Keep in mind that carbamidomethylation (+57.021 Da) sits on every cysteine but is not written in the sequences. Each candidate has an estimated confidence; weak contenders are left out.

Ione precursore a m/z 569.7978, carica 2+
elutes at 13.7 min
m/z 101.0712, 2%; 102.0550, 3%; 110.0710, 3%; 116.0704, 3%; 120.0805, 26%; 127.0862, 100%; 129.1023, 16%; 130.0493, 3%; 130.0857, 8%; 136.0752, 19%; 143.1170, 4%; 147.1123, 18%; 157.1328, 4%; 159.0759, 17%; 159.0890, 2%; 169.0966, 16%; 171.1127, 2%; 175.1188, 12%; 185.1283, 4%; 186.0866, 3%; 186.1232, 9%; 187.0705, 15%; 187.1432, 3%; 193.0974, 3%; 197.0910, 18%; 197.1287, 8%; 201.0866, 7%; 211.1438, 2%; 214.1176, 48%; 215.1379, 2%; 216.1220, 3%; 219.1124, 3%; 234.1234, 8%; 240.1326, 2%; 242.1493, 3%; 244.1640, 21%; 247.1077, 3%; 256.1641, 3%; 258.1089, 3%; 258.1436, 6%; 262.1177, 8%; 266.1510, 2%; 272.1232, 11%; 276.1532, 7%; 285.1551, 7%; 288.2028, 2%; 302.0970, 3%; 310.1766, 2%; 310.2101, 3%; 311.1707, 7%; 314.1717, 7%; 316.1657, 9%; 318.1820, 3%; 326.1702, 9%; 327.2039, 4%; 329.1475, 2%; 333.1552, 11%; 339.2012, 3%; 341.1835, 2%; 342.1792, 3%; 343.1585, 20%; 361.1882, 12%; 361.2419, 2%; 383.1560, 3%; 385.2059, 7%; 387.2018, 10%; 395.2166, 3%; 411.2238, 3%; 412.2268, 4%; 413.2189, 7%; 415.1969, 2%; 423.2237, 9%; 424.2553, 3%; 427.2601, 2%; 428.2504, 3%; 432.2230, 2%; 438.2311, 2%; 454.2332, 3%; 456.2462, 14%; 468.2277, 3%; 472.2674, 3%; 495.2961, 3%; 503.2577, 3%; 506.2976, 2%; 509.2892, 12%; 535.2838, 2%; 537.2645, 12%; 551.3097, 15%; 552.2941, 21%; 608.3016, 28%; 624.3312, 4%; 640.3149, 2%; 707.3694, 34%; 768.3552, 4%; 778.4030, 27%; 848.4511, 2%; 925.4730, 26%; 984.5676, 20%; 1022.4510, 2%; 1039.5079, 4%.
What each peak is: y1 (147.1123); y2 (276.1532); y3 (423.2237); y4 (537.2645); y5 (608.3016); y6 (707.3694); y7 (778.4030); y8 (925.4730); y9 (1039.5079); b2 (214.1176); b3 (361.1882); b4 (432.2230); y1-18 (129.1023); y1-17 (130.0857); y2-18 (258.1436); y8-18^2+ (454.2332); b2-17 (197.0910); b4-17 (415.1969); a2 (186.1232); AVA internal (242.1493); VAN internal (285.1551); FAV internal (318.1820); NFA internal (333.1552); immonium E (102.0550); immonium F (120.0805)
Matches:
- VNFAVANFEK, probability 0.99
Formula: C53H79N13O15; Precursor error: -0.7 ppm; Explained intensity: 39%; Backbone bonds with an ion: 9 of 9; Source protein: Large ribosomal subunit protein uL3 (rpl3, P34113); Position in protein: 195-204; Protein's organism: Dictyostelium discoideum; Neutral mass: 1137.581 Da; Order not shown by the fragments: none

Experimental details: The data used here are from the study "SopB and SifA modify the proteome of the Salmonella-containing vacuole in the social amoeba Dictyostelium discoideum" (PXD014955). Organisms in this study: Dictyostelium discoideum and Salmonella enterica subsp. enterica serovar Typhimurium str. 14028S. Recorded for this sample: fraction: gel slice 4. Digestion enzyme: trypsin. Instrument = Q Exactive; fragmentation = HCD.